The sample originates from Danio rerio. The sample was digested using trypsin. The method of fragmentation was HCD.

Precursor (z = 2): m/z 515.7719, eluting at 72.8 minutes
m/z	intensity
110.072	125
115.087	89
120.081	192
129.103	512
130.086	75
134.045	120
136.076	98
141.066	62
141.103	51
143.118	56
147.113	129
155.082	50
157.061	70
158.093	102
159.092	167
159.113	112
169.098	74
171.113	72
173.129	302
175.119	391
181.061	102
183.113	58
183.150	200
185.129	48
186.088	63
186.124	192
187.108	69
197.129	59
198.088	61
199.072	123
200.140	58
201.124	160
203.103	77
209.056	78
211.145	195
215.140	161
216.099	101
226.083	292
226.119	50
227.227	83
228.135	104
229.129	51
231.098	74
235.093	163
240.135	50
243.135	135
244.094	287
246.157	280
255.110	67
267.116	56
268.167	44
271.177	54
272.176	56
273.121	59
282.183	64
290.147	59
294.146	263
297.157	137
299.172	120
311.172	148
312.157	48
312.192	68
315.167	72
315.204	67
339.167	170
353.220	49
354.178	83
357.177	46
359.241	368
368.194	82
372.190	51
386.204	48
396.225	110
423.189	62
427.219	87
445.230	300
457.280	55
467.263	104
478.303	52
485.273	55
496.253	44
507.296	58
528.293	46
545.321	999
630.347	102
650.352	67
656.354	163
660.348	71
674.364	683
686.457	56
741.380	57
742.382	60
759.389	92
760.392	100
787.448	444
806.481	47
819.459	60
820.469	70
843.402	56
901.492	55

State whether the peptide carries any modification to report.
No, there is none to report.

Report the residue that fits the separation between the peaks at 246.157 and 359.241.
A difference of 113.084 is observed; it matches leucine or isoleucine (L/I), residue mass 113.084.

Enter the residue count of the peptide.
It contains 8 residues.

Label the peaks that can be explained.
158.093: y1-NH3, 159.092: immonium W, 175.119: y1, 216.099: a2, 226.083: b2-H2O, 229.129: y2-NH3, 244.094: b2, 246.157: y2, 339.167: b3-H2O, 357.177: b3, 359.241: y3, 528.293: y4-NH3, 545.321: y4, 656.354: y5-H2O, 674.364: y5, 787.448: y6, 901.492: y7

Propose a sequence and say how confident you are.
ENLEWLAR
Probability correct: 0.99
Looks chimeric with: LGGASVVSLEGKPLTD, 3+, precursor 514.95. Ions: 134.045: y1, 171.113: b2, 228.135: b3, 235.093: y2, 299.172: b4, 386.204: b5, 445.230: y4, 485.273: b6, 630.347: y6, 759.389: y7